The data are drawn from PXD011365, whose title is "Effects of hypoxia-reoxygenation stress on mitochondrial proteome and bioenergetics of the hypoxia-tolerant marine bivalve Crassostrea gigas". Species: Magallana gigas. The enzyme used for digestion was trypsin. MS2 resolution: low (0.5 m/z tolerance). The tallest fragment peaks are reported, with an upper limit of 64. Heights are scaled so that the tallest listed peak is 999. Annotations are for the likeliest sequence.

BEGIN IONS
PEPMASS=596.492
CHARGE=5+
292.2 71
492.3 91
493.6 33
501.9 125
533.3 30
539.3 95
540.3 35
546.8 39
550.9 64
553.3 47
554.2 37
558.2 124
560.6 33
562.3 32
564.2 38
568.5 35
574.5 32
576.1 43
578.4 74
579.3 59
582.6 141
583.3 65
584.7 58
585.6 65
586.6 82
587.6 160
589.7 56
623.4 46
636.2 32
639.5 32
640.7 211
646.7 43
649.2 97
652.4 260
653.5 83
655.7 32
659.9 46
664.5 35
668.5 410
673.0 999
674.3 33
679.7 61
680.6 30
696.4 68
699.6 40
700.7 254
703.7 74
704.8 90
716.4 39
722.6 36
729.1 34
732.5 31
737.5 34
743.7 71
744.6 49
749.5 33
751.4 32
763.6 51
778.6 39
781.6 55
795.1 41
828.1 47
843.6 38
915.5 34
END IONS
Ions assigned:
539.3,y4
652.4,y5 +L
751.4,y6 +V
501.9,y8++ +NH
649.2,y17+++
292.2,b2 +YQ
492.3,b4 +EA
540.3,y4 13C
653.5,y5 13C
Best match: YQEAIEHYTAAIDLDKDNHVLYSNR (99%)
PTMs: none
Elemental formula: C131H196N36O44
Calculated mass: 2977.4206 Da
Bond coverage: 7 of 24
Order not fixed by the main ion series: Y1-Q2, E3-A4, I5-Y8, T9-D17, N18-H19, Y22-R25